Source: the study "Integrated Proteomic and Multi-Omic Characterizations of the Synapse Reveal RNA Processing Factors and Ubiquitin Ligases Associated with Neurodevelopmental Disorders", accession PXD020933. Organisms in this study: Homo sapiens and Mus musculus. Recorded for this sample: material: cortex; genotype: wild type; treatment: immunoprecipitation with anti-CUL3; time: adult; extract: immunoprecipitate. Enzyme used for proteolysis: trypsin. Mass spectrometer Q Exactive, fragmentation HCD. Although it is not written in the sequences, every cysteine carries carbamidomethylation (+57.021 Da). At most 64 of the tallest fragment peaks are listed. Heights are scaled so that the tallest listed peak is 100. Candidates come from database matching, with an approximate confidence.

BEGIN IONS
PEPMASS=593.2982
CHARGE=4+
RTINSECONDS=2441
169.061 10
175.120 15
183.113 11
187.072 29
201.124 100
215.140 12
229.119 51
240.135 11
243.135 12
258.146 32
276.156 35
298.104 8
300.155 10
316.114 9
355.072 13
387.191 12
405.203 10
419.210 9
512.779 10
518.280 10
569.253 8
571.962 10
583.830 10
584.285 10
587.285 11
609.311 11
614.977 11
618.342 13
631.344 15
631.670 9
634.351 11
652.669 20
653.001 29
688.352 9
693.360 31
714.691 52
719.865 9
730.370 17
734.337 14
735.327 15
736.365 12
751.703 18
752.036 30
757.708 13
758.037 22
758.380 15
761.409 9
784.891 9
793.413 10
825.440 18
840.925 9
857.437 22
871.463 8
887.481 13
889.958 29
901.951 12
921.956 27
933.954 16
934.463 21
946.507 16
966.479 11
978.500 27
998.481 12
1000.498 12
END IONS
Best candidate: VEGELEEM(ox)ERKHQQLLEEK
Certainty: 0.99
Other candidates: -
Chemical formula: C99H164N28O37S | Theoretical neutral mass: 2369.1533 Da | Intensity explained: 59% | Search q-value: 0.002
Peak assignments: {"169.061": "internal EG-H2O", "187.072": "internal EG", "201.124": "a2", "215.140": "internal EL-CO", "229.119": "b2", "243.135": "internal EL", "258.146": "a3", "276.156": "y2", "298.104": "internal EGE-H2O", "300.155": "internal GEL", "316.114": "internal EGE", "387.191": "y3-H2O", "405.203": "y3", "512.779": "y8^2", "518.280": "y4", "571.962": "y13^3", "614.977": "y14^3", "652.669": "y15^3", "653.001": "y15^3+i", "714.691": "y17^3", "757.708": "y18^3", "758.037": "y18^3+i", "825.440": "y13-CH4SO^2", "857.437": "y13^2", "887.481": "y7", "889.958": "y14-CH4SO^2", "921.956": "y14^2", "946.507": "y15-CH4SO^2", "978.500": "y15^2"}